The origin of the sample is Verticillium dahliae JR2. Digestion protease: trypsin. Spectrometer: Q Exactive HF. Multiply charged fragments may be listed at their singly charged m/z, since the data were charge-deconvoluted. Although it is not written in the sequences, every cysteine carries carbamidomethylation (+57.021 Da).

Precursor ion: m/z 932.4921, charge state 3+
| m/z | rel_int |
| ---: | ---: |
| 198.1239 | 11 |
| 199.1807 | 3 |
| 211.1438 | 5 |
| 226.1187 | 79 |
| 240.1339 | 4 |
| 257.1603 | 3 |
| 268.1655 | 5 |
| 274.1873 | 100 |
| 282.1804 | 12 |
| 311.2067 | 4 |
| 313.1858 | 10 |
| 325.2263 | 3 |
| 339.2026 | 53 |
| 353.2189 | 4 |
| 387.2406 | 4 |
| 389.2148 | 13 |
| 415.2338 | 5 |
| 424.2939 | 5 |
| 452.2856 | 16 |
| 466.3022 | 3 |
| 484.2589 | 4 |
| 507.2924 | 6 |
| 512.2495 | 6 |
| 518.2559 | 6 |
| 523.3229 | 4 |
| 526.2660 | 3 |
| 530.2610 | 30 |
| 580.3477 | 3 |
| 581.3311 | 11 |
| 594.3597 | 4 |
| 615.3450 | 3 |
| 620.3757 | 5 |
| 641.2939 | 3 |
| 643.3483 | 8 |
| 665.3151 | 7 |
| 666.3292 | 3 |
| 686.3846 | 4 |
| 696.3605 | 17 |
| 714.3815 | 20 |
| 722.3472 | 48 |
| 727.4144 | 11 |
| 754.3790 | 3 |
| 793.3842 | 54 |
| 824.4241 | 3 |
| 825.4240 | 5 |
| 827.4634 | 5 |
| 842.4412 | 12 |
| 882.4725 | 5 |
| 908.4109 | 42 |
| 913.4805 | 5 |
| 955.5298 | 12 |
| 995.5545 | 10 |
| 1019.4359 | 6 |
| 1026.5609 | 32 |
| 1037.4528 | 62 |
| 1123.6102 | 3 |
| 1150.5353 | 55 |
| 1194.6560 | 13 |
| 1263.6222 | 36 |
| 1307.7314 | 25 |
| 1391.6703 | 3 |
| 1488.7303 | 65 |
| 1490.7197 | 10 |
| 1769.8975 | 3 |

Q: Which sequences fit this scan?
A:
* LAQPLGFDIAPALPQLLEDAGFEDVR: 0.99

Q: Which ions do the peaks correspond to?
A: 274.1873 = y2, 389.2148 = y3, 518.2559 = y4, 722.3472 = y6, 793.3842 = y7, 908.4109 = y8, 1037.4528 = y9, 1150.5353 = y10, 1263.6222 = y11, 1391.6703 = y12, 1488.7303 = y13, 1769.8975 = y16, 313.1858 = b3, 523.3229 = b5, 580.3477 = b6, 727.4144 = b7, 842.4412 = b8, 955.5298 = b9, 1026.5609 = b10, 1123.6102 = b11, 1194.6560 = b12, 1307.7314 = b13, 257.1603 = y2-NH3, 1019.4359 = y9-H2O, 824.4241 = b8-H2O, 198.1239 = QP-CO internal, 211.1438 = PL internal, 226.1187 = QP internal, 240.1339 = APA internal, 268.1655 = PLG internal, 282.1804 = IAP internal, 339.2026 = QPL internal, 353.2189 = IAPA internal, 415.2338 = PLGF internal, 452.2856 = LPQL internal, 507.2924 = PALPQ internal, 530.2610 = PLGFD internal, 581.3311 = PQLLE internal, 620.3757 = PALPQL internal, 643.3483 = PLGFDI internal, 696.3605 = PQLLED internal

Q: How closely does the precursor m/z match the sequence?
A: Theory gives m/z 932.4920; the error is then +0.1 ppm.

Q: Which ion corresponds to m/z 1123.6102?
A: m/z 1123.6102 is labelled b11, which refers to the first 11 residues (LAQPLGFDIAP), charge 1+.

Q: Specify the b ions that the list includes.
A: b3, b5, b6, b7, b8, b9, b10, b11, b12 and b13.

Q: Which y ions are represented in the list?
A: y2, y3, y4, y6, y7, y8, y9, y10, y11, y12, y13 and y16.